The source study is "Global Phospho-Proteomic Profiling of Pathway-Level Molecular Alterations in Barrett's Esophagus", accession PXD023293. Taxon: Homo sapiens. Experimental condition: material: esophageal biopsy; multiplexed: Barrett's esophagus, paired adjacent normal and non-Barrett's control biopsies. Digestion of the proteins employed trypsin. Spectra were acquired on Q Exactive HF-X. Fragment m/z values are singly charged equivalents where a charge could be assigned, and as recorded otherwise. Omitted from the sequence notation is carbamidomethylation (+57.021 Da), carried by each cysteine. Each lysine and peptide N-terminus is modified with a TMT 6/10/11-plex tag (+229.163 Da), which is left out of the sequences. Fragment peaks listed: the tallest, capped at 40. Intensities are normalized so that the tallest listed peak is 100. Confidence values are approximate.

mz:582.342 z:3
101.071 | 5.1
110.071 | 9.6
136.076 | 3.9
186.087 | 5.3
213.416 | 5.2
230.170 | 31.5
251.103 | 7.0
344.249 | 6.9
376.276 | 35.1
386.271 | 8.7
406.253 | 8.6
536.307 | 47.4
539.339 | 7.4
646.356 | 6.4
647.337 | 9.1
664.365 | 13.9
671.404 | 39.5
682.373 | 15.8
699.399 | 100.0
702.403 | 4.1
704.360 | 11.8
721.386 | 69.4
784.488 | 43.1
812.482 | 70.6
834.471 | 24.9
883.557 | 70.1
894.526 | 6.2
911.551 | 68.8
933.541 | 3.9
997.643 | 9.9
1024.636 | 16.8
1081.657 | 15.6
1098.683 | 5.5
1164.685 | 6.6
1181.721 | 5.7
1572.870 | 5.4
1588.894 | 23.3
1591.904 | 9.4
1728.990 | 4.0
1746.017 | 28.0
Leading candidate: RPSEIVIGQCK
How sure: 0.99
Formula: C70[13C]8H135N19[15N]2O21S
Theoretical neutral mass: 1744.0071 Da
Cleavages seen: 8 of 10
Residues the ladder does not order: P2-E4
What each peak is: y(1) at 376.276; y(2) at 536.307; y(3) at 664.365; y(4) at 721.386; y(5) at 834.471; y(6) at 933.541; b(1) at 386.271; b(4) at 699.399; b(5) at 812.482; b(6) at 911.551; b(7) at 1024.636; b(8) at 1081.657; y(3)-H2O at 646.356; y(3)-NH3 at 647.337; y(4)-NH3 at 704.360; b(4)-NH3 at 682.373; b(6)-NH3 at 894.526; a(4) at 671.404; a(5) at 784.488; a(6) at 883.557; internal-GQ at 186.087; imm(Q) at 101.071; cleaved tag at 230.170